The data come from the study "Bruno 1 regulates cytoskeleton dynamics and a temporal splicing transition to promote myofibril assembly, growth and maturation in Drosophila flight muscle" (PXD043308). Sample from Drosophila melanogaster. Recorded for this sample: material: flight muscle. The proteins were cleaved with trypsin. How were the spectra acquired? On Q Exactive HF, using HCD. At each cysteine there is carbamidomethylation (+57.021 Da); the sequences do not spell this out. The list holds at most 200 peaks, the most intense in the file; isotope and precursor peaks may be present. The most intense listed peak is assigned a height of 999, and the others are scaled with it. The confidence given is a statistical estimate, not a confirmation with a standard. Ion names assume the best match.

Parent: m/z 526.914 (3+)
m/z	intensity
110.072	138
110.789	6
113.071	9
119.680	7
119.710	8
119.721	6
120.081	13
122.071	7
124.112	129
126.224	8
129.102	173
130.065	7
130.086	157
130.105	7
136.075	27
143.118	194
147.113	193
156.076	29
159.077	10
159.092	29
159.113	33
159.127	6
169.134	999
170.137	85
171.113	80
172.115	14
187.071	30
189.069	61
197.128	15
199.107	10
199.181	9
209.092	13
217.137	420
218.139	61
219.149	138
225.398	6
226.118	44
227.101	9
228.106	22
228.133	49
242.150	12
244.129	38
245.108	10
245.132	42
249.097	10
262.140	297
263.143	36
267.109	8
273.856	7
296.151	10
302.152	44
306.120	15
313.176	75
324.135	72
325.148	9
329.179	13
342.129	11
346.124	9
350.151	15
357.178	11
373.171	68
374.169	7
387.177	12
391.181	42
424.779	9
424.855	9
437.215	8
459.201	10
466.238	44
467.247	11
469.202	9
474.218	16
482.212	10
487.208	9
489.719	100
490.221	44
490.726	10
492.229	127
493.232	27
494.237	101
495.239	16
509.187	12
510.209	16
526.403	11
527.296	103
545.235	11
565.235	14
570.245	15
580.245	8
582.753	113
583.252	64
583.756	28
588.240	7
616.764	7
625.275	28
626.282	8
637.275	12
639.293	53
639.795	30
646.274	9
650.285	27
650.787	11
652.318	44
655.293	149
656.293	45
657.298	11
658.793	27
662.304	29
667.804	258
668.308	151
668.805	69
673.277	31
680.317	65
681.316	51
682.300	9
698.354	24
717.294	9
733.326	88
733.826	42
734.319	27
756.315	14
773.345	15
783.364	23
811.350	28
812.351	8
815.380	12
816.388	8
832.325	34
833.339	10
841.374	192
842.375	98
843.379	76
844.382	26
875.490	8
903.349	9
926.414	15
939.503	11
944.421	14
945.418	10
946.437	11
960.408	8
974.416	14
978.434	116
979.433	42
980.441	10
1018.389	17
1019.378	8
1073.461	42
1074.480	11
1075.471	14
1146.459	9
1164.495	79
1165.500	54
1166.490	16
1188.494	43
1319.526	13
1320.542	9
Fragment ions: 147.113 y1 +K | 262.140 y2 +D | 391.181 y3 +E | 492.229 y4 +T | 655.293 y5 +Y | 841.374 y6 +W | 978.434 y7 +H | 489.719 y7^2 | 1164.495 y9 +GE | 582.753 y9^2 | 639.293 y10^2 +L | 667.804 y11^2 +G | 733.326 y12^2 +M | 245.132 b2 +LM | 302.152 b3 +G | 129.102 y1-H2O | 130.086 y1-NH3 | 244.129 y2-H2O | 373.171 y3-H2O | 474.218 y4-H2O | 545.235 y8-H2O^2 | 658.793 y11-H2O^2 | 217.137 a2 | 143.118 internal-GL-CO | 159.077 internal-GE-CO | 171.113 internal-GL | 187.071 internal-GE | 189.069 internal-MG | 228.133 internal-GLG | 249.097 internal-EH-H2O | 267.109 internal-EH | 346.124 internal-TED | 350.151 internal-WY | 357.178 internal-GLGE | 437.215 internal-LGEH | 487.208 internal-HWY | 509.187 internal-YTED | 510.209 internal-GEHW | 110.072 Imm-H | 136.075 Imm-Y | 159.092 Imm-W | 130.105 y1-H2O isotope | 172.115 internal-GL isotope | 218.139 a2 isotope | 263.143 y2 isotope | 490.221 y7^2 isotope | 490.726 y7^2 2nd isotope | 493.232 y4 isotope | 583.252 y9^2 isotope | 583.756 y9^2 2nd isotope | 639.795 y10^2 isotope | 656.293 y5 isotope | 657.298 y5 2nd isotope | 668.308 y11^2 isotope | 668.805 y11^2 2nd isotope | 733.826 y12^2 isotope | 842.375 y6 isotope | 843.379 y6 2nd isotope | 844.382 y6 3rd isotope | 979.433 y7 isotope | 980.441 y7 2nd isotope | 1165.500 y9 isotope
Peptide matches:
1) LMGLGEHWYTEDK: high
Modifications: none
Formula: C71H103N17O22S
Matched intensity: 59%
Bond coverage: 11 of 12
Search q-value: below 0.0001
From protein: Larval serum protein 1 beta chain (Lsp1beta, P11996)
Location: 230-242
Taxon: Drosophila melanogaster
Neutral mass: 1577.720 Da